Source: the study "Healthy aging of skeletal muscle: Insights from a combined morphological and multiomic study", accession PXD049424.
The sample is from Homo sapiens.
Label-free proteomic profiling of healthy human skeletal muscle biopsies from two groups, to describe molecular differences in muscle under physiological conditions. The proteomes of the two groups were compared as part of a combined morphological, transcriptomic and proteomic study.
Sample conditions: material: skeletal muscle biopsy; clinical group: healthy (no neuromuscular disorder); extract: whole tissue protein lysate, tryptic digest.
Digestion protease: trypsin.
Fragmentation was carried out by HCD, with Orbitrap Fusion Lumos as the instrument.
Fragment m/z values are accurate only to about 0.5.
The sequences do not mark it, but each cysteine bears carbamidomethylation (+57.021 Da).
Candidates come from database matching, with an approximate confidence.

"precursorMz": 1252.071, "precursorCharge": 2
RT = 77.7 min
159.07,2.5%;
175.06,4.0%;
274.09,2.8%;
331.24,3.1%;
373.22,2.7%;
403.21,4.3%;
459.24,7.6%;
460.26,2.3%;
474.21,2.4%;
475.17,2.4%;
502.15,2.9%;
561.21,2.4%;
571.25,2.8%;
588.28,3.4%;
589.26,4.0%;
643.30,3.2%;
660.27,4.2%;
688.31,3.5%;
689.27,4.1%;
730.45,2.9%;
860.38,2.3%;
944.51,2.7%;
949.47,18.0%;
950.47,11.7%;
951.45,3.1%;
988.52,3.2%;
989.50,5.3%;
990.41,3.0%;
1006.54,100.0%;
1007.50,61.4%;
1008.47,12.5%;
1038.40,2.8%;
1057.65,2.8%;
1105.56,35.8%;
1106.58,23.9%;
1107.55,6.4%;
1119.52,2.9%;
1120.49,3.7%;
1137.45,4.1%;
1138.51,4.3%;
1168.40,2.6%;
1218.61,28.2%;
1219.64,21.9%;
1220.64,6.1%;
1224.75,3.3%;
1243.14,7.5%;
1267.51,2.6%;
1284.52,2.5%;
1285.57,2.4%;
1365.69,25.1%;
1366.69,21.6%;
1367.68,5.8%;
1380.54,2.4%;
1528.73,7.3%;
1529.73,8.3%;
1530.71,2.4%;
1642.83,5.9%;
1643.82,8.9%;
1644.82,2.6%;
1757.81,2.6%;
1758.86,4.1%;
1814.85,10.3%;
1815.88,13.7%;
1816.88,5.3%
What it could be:
  VTGDEWGDN[Deamidated]YFLVGPYTEQGVR, probability 75%
Neutral mass: 2502.127 Da
Peak assignments: 175.06 y1 +R, 274.09 y2 +V, 331.24 y3 +G, 459.24 y4 +Q, 588.28 y5 +E, 689.27 y6 +T, 949.47 y8 +PY, 1006.54 y9 +G, 1105.56 y10 +V, 1218.61 y11 +L, 1365.69 y12 +F, 1528.73 y13 +Y, 1643.82 y14 +N[Deamidated], 1758.86 y15 +D, 1815.88 y16 +G, 373.22 b4, 502.15 b5 +E, 688.31 b6 +W, 860.38 b8 +GD, 1138.51 b10 +N[Deamidated]Y, 1814.85 b16, 571.25 y5-NH3, 988.52 y9-H2O, 989.50 y9-NH3, 1120.49 b10-H2O, 1267.51 b11-H2O, 1380.54 b12-H2O, 474.21 a5, 660.27 a6, 1243.14 parent-H2O²⁺, 159.07 imm W, 460.26 y4 13C, 950.47 y8 13C, 990.41 y9-NH3 13C, 1007.50 y9 13C, 1106.58 y10 13C, 1219.64 y11 13C, 1366.69 y12 13C, 1529.73 y13 13C, 1644.82 y14 13C, 1816.88 y16 13C